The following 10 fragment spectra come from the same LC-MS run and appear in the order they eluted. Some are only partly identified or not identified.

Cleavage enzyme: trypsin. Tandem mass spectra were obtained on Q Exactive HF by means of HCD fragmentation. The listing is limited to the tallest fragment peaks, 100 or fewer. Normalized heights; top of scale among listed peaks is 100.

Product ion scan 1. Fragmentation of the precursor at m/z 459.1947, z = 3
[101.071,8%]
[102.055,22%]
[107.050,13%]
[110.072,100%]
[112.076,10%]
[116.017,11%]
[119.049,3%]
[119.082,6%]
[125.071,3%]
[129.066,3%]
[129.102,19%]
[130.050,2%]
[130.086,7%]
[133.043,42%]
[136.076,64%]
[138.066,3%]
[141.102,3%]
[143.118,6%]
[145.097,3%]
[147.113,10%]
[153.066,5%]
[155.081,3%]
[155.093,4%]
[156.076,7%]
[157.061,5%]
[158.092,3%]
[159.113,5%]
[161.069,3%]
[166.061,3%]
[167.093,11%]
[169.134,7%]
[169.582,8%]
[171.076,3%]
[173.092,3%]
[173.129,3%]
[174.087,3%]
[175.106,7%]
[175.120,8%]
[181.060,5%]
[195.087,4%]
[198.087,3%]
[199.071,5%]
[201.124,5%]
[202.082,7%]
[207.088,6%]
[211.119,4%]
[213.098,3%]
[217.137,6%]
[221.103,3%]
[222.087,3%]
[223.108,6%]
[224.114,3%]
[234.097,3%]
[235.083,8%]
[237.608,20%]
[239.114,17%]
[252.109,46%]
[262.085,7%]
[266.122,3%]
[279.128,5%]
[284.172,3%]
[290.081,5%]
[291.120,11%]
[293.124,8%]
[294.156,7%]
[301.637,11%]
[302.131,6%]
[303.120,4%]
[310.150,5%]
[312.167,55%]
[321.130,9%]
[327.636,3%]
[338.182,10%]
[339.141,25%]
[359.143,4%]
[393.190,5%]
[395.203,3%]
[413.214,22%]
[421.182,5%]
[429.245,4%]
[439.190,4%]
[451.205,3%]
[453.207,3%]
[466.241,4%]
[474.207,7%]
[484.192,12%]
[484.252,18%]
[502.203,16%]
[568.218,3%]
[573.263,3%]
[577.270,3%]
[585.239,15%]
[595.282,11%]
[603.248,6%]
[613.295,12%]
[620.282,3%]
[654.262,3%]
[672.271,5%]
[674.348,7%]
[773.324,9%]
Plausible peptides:
  HNSYTC[Carbamidomethyl]EATHK[Formyl]	0.35
  HNSYTC[Carbamidomethyl]EAT[Formyl]HK	0.25
Neutral mass: 1374.562 Da
Peak labels (first sequence): imm(E) (102.06), imm(H) (110.07), imm(C(cam)) (133.04), imm(Y) (136.08), internal AT-CO (145.10), internal AT-H2O (155.08), b3-H2O²⁺ (161.07), internal AT (173.09), internal NS-CO (174.09), y1 (175.11), internal NS (202.08), internal TH-CO (211.12), internal TH-H2O (221.10), a2 (224.11), b2-H2O (234.10), b2-NH3 (235.08), internal TH (239.11), b2 (252.11), internal TC[Carbamidomethyl] (262.09), internal C[Carbamidomethyl]E (290.08), b5-H2O²⁺ (293.12), y2-H2O (294.16), b5²⁺ (302.13), internal ATH (310.15), y2 (312.17), b3-H2O (321.13), b3 (339.14), y3-H2O (395.20), y3 (413.21), internal EATH (439.19), y4-H2O (466.24), a4 (474.21), b4-H2O (484.19), y4 (484.25), b4 (502.20), b5-H2O (585.24), y5-H2O (595.28), b5 (603.25), y5 (613.30), y6 (773.32)

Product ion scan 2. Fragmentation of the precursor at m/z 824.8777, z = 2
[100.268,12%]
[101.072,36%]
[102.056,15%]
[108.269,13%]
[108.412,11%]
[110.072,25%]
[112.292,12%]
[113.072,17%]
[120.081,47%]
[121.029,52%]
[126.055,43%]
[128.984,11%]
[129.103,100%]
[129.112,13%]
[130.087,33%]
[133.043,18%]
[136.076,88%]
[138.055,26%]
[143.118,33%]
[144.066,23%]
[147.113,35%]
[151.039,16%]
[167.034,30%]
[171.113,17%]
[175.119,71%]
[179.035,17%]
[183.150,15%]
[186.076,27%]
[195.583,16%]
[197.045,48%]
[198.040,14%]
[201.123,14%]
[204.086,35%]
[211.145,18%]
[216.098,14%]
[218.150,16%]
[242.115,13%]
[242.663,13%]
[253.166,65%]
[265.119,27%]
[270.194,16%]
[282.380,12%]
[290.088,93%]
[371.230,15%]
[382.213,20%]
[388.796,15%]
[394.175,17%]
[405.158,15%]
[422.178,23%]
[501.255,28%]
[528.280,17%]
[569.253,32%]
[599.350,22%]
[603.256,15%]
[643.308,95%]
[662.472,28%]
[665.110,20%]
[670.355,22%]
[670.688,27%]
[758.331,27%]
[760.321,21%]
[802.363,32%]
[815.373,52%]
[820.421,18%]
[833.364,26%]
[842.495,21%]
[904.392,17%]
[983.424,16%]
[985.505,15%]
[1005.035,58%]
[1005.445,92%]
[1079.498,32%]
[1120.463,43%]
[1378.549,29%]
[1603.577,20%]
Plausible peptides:
  LREEDTATYFC[Carbamidomethyl]SR as its M+1 isotope	0.99
Modifications: carbamidomethylation on C11 | Calculated monoisotopic mass: 1646.7359 Da | Backbone bonds with an ion: 8 of 12 | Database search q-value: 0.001 | Neutral mass: 1647.741 Da (M+1 peak)
Peak labels: imm(E) (102.06), imm(F) (120.08), imm(R) (129.11), imm(C(cam)) (133.04), imm(Y) (136.08), y1 (175.12), b2-NH3 (253.17), b2 (270.19), b3-NH3 (382.21), y3-NH3 (405.16), y3 (422.18), b4 (528.28), y4 (569.25), b5 (643.31), b7 (815.37), y6 (833.36), y7 (904.39), y8 (1005.45), b9 (1079.50), y9 (1120.46), y11 (1378.55)

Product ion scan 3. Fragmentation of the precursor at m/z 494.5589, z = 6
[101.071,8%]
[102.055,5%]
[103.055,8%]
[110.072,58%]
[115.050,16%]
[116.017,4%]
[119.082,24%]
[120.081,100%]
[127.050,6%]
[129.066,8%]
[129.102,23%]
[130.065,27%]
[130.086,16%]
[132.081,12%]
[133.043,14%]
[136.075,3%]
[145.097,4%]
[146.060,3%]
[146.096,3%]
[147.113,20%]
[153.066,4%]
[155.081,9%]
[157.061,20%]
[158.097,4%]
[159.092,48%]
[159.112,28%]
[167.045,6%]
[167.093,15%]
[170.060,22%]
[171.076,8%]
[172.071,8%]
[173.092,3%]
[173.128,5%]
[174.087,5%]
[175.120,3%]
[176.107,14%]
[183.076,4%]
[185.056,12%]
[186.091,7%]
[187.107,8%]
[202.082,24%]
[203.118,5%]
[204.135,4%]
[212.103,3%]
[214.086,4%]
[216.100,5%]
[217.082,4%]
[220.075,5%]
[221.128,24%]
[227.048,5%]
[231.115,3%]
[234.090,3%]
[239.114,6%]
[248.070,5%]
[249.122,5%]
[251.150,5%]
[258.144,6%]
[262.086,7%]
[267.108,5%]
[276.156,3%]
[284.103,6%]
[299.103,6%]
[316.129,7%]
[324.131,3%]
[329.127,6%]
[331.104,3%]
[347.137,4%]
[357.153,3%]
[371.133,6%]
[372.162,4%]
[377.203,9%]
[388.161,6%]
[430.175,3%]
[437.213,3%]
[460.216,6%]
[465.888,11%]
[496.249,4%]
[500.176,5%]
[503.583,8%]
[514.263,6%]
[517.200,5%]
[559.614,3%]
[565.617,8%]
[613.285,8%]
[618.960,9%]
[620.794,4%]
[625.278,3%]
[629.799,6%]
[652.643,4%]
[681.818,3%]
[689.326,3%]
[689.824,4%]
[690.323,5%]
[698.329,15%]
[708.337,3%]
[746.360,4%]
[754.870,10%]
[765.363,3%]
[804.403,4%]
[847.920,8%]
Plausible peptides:
  SNWEAGNTFTC[Carbamidomethyl]SVLHEGLH[Carbamidomethyl]NHHTEK	0.40
  SNWEAGNTFTC[Carbamidomethyl]SVLHE[Carbamidomethyl]GLHNHHTEK	0.15
  SNWEAGNTFTC[Carbamidomethyl]SVLHEGLHNH[Carbamidomethyl]HTEK	0.15
Neutral mass: 2961.310 Da
Peak labels (first sequence): internal AG-CO (101.07), imm(E) (102.06), imm(H) (110.07), imm(F) (120.08), internal AG (129.07), y1-H2O (129.10), y1-NH3 (130.09), imm(C(cam)) (133.04), y1 (147.11), imm(W) (159.09), internal SV-CO (159.11), internal GN (172.07), a2 (174.09), b2-NH3 (185.06), internal SV (187.11), b2 (202.08), internal NT (216.10), internal C[Carbamidomethyl]S-CO (220.08), internal TC[Carbamidomethyl]-CO (234.09), internal HT (239.11), internal C[Carbamidomethyl]S (248.07), y4-NH3²⁺ (249.12), internal LH (251.15), y2-H2O (258.14), internal TC[Carbamidomethyl] (262.09), internal HE (267.11), y2 (276.16), internal WE (316.13), internal HEG (324.13), internal C[Carbamidomethyl]SV-H2O (329.13), internal C[Carbamidomethyl]SV (347.14), b3-NH3 (371.13), y3 (377.20), b3 (388.16), internal LHEG (437.21), y11³⁺ (465.89), y4-H2O (496.25), b4-NH3 (500.18), y12³⁺ (503.58), y4 (514.26), b4 (517.20), y14³⁺ (565.62), y15³⁺ (618.96), y10-H2O²⁺ (620.79), y10²⁺ (629.80), y16³⁺ (652.64), y11-H2O²⁺ (689.33), y11-H2O²⁺ isotope (689.82), y11-H2O²⁺ 2nd isotope (690.32), y11²⁺ (698.33), y12-NH3²⁺ (746.36), y12²⁺ (754.87), y6 (765.36), y13²⁺ (804.40), y14²⁺ (847.92)

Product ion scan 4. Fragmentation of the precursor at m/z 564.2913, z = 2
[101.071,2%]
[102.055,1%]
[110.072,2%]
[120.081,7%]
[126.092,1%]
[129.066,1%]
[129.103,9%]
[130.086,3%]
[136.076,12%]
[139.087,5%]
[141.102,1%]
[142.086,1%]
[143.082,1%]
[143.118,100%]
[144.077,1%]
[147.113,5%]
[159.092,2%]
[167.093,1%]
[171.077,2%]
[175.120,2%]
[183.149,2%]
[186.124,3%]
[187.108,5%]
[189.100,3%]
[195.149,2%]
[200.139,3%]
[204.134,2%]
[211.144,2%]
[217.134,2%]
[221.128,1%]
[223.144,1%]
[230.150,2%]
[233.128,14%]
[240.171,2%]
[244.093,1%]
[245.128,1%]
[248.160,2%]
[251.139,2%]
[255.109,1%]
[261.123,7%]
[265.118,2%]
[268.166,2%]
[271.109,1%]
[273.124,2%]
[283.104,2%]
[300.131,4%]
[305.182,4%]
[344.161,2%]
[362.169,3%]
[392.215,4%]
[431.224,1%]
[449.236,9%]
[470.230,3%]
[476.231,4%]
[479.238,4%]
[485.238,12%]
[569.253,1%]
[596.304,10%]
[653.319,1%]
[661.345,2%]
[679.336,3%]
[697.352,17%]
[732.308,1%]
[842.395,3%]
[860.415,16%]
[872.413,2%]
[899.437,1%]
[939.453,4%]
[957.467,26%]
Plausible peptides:
  [Carbamidomethyl]-YPLTFGSGTK	0.55
Neutral mass: 1126.568 Da
Peak labels: imm(F) (120.08), y1-H2O (129.10), y1-NH3 (130.09), imm(Y) (136.08), y1 (147.11), y2-H2O (230.15), y2 (248.16), b2-H2O (300.13), y3 (305.18), y4 (392.22), y5 (449.24), y6 (596.30), y7 (697.35)

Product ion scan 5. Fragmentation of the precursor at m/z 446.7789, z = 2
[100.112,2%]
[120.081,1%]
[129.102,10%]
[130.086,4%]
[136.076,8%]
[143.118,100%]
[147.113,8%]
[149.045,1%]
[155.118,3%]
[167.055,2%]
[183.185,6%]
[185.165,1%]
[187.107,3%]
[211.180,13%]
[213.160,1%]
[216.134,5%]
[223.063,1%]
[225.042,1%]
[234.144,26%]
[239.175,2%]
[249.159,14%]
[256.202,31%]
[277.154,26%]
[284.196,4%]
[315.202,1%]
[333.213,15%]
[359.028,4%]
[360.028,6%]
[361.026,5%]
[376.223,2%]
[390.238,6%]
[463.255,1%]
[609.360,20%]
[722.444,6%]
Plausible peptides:
  [Carbamidomethyl]-LIYLVSK	0.75
Neutral mass: 891.543 Da
Peak labels: y1-H2O (129.10), y1-NH3 (130.09), imm(Y) (136.08), a1 (143.12), y1 (147.11), internal LV-CO (185.17), internal VS (187.11), internal LV (213.16), y2-H2O (216.13), y2 (234.14), internal IY-CO (249.16), a2 (256.20), internal IY (277.15), b2 (284.20), y3-H2O (315.20), y3 (333.21), internal YLV (376.22), internal IYL (390.24), internal YLVS (463.26), y5 (609.36), y6 (722.44)

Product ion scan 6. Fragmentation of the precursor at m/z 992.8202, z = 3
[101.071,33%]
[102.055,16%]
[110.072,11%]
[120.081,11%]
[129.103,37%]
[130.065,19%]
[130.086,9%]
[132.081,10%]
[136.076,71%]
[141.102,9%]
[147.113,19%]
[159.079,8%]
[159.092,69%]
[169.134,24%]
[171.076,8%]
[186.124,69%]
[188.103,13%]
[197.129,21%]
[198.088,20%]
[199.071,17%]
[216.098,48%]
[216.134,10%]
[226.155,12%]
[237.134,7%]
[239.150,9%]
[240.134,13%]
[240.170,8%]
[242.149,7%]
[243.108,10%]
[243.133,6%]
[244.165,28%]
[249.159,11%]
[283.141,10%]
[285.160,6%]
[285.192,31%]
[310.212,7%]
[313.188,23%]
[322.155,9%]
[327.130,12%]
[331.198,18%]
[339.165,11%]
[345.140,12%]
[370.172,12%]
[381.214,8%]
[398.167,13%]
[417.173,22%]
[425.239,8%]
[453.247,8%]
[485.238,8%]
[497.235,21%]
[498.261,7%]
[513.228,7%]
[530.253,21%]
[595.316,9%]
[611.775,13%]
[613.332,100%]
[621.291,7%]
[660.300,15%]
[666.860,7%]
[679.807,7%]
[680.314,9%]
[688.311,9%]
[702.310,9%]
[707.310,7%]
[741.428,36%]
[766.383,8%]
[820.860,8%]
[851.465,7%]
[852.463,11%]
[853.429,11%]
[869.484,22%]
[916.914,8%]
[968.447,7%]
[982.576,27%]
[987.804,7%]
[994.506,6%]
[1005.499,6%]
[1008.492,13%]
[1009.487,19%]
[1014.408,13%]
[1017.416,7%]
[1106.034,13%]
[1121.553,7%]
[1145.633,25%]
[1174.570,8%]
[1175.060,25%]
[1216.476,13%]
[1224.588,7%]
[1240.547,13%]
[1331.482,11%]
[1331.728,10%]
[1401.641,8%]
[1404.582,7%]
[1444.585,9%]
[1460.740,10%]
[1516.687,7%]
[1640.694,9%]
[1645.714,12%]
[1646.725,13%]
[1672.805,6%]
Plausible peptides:
  SSQSIVHS[Formyl]NGNTYLEWYLQKPGQSPK	0.60
  SSQS[Formyl]IVHSNGNTYLEWYLQKPGQSPK	0.05
  S[Formyl]SQSIVHSNGNTYLEWYLQKPGQSPK	0.05
  SS[Formyl]QSIVHSNGNTYLEWYLQKPGQSPK	0.05
Neutral mass: 2975.439 Da
Peak labels (first sequence): imm(Q) (101.07), imm(E) (102.06), imm(H) (110.07), y1-H2O (129.10), y1-NH3 (130.09), imm(Y) (136.08), y1 (147.11), imm(W) (159.09), y2-H2O (226.16), y2 (244.17), internal PGQ (283.14), y3-H2O (313.19), y3 (331.20), internal PGQS (370.17), b5-H2O (485.24), y5-H2O (498.26), b10²⁺ (513.23), y6-H2O (595.32), b12-H2O²⁺ (611.78), y6 (613.33), b13²⁺ (702.31), y7 (741.43), y8-H2O (851.47), y8-NH3 (852.46), y8 (869.48), b9 (968.45), y9 (982.58), y10 (1145.63), b12 (1240.55), y11 (1331.73), y12 (1460.74), b14 (1516.69), b15 (1645.71), b15 isotope (1646.73)

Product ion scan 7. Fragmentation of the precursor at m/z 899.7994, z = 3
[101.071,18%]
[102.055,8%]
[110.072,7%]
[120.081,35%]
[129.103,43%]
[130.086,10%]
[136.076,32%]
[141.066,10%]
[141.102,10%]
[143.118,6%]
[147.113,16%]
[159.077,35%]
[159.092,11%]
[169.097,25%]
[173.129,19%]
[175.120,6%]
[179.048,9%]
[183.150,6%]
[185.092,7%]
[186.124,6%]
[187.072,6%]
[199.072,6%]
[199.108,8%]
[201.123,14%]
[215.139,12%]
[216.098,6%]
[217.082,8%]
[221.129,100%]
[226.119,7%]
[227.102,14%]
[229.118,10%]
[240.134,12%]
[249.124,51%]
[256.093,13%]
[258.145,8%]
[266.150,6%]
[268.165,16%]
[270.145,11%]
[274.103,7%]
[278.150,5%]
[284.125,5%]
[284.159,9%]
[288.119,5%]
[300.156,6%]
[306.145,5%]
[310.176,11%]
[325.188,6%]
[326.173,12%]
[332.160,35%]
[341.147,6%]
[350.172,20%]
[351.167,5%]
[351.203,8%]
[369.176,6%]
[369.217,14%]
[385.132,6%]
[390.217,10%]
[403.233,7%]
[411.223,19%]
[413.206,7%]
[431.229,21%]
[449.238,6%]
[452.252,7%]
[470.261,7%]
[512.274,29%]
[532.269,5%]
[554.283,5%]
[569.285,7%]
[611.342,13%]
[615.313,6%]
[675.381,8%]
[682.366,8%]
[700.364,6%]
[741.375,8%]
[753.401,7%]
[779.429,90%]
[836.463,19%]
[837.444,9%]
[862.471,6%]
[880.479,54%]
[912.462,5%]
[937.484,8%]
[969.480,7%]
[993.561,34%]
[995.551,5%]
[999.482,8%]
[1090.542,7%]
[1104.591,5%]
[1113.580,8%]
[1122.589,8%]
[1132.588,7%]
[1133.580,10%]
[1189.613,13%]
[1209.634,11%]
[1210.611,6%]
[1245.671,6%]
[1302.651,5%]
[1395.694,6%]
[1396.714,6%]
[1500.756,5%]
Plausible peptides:
  TFTVTE[Carbamidomethyl]KPEVIDASELTPAVTTYK	0.30
  TFTVTEKPE[Carbamidomethyl]VIDASELTPAVTTYK	0.30
  TFTVTEK[Carbamidomethyl]PEVIDASELTPAVTTYK	0.15
Neutral mass: 2696.376 Da
Peak labels (first sequence): imm(E) (102.06), imm(F) (120.08), y1-H2O (129.10), y1-NH3 (130.09), imm(Y) (136.08), internal AS-H2O (141.07), internal PA-CO (141.10), y1 (147.11), internal AS (159.08), internal PA (169.10), internal TV-CO (173.13), internal DA (187.07), internal SE-H2O (199.07), internal TP (199.11), internal TV (201.12), internal LT (215.14), internal SE (217.08), a2 (221.13), internal PE (227.10), internal EV (229.12), b2 (249.12), internal DAS-H2O (256.09), internal PAV (268.17), internal TPA (270.15), internal DAS (274.10), internal TE[Carbamidomethyl] (288.12), internal IDA (300.16), y2 (310.18), internal PEV (326.17), b3-H2O (332.16), b3 (350.17), y7²⁺ (390.22), y3 (411.22), b4-H2O (431.23), b4 (449.24), internal PAVTT (470.26), y4 (512.27), b5-H2O (532.27), internal PEVID (554.28), y5 (611.34), y6 (682.37), b12-H2O²⁺ (700.36), y7 (779.43), y8-H2O (862.47), y8 (880.48), y9 (993.56), b9 (1090.54), y10-H2O (1104.59), y10 (1122.59), b10 (1189.61), y11 (1209.63), y13 (1395.69)

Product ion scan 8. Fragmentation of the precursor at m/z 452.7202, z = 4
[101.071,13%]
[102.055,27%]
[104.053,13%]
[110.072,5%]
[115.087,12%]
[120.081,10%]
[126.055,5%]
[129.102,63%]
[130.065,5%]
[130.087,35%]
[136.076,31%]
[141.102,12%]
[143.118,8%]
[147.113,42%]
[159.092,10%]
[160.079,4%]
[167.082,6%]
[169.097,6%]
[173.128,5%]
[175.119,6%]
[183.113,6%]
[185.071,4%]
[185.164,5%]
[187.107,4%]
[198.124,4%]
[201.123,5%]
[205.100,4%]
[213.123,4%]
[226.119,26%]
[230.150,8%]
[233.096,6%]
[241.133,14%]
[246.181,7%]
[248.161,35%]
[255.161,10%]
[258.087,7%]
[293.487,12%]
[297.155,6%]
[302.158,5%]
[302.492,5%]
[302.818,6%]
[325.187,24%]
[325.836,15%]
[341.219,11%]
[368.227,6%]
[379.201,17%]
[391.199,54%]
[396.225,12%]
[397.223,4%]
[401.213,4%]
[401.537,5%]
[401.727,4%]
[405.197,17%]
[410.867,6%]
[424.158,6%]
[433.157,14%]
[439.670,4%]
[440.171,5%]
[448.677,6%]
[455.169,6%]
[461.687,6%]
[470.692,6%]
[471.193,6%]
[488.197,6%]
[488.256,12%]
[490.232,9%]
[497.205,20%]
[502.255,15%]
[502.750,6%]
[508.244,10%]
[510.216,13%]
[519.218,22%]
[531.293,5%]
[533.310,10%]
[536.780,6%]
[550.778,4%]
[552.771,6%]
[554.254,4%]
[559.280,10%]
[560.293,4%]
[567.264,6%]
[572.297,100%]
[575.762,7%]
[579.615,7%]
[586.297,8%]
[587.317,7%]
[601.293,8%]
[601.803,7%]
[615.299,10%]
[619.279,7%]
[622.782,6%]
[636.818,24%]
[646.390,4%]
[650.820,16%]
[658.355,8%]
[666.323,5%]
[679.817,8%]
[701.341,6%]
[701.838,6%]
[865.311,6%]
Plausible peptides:
  APQVYVLPPPAEEMTK with a calcium ion in place of two protons (+37.947 Da) (unlocalised)	0.90
Neutral mass: 1806.852 Da
Peak labels: imm(Q) (101.07), imm(E) (102.06), imm(M) (104.05), y1-H2O (129.10), y1-NH3 (130.09), imm(Y) (136.08), a2 (141.10), y1 (147.11), b2 (169.10), y2-H2O (230.15), y2 (248.16), b3 (297.16), internal PQV (325.19), a4 (368.23), y3 (379.20), internal QVY (391.20), b4 (396.23), y8-H2O²⁺ (461.69), y8²⁺ (470.69), y8²⁺ isotope (471.19), y4-H2O (490.23), y4 (508.24), y9-H2O²⁺ (510.22), y9²⁺ (519.22), y10²⁺ (575.76), internal PQVYV (587.32), b6 (658.36)

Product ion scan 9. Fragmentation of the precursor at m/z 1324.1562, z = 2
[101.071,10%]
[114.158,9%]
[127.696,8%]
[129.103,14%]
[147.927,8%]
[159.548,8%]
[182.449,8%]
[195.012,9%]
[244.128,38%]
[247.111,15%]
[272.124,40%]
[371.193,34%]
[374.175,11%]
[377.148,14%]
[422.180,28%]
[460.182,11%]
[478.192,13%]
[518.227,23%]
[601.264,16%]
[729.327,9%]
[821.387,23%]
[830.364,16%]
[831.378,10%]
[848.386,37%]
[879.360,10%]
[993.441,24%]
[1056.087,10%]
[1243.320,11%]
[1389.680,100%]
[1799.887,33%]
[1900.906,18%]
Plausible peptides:
  [Carbamyl]-DIVM[Oxidation]TQTPLSLPVSLGDQASISC[Carbamidomethyl]R	0.40
Neutral mass: 2646.298 Da
Peak labels: imm(Q) (101.07), a2 (244.13), internal VM[Oxidation] (247.11), b2 (272.12), b3 (371.19), internal M[Oxidation]TQ (377.15), y3 (422.18), b4 (518.23), b5-H2O (601.26), b6-H2O (729.33), y7 (821.39), b7-H2O (830.36), b7 (848.39), y9 (993.44), y13 (1389.68)

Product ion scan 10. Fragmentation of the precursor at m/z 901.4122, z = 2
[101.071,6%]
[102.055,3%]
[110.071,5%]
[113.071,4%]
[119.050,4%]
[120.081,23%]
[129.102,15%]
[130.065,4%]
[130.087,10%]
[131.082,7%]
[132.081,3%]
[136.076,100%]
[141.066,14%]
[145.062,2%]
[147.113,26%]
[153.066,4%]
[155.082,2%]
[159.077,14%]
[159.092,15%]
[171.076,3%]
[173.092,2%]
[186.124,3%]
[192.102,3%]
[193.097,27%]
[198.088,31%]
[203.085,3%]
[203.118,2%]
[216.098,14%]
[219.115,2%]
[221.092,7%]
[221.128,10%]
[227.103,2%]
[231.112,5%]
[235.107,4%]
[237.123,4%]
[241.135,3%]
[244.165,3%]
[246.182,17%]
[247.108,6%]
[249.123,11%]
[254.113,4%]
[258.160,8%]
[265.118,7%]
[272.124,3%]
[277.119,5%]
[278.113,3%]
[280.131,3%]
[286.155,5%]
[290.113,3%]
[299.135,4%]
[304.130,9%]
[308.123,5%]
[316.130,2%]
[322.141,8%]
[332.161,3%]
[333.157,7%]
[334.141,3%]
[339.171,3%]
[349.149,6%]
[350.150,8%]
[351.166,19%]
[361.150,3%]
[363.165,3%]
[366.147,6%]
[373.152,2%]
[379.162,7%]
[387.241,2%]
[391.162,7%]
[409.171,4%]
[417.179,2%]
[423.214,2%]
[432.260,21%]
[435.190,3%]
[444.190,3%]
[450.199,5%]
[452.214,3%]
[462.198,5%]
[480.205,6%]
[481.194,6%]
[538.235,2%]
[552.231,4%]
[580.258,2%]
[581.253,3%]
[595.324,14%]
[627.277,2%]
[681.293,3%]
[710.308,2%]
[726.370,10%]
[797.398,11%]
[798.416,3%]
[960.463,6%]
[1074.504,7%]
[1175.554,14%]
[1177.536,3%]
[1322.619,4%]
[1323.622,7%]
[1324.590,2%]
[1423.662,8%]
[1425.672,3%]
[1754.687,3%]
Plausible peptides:
  ASGYTFTDHIM[Dioxidation]NWVK	0.85
Modifications: dioxidation on M11 | Calculated monoisotopic mass: 1800.8141 Da | Precursor error: -2.4 ppm | Backbone bonds with an ion: 9 of 14 | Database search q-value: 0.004 | Neutral mass: 1800.810 Da
Peak labels: imm(H) (110.07), imm(F) (120.08), y1-H2O (129.10), y1-NH3 (130.09), a2 (131.08), imm(Y) (136.08), b2-H2O (141.07), internal SG (145.06), y1 (147.11), b2 (159.08), imm(W) (159.09), internal GY-CO (193.10), b3-H2O (198.09), b3 (216.10), internal GY (221.09), internal TF-CO (221.13), internal TF-H2O (231.11), internal YT-CO (237.12), y2 (246.18), internal YT-H2O (247.11), internal TF (249.12), internal WV-CO (258.16), internal YT (265.12), internal WV (286.16), internal SGY-H2O (290.11), internal GYT-H2O (304.13), internal SGY (308.12), internal GYT (322.14), a4 (351.17), b4-H2O (361.15), b4 (379.16), internal IM[Dioxidation]N (391.16), internal SGYT (409.17), y3 (432.26), a5 (452.21), b5-H2O (462.20), b5 (480.21), b6 (627.28), b7-H2O (710.31), y8 (1074.50), y9 (1175.55), y10 (1322.62), y11 (1423.66)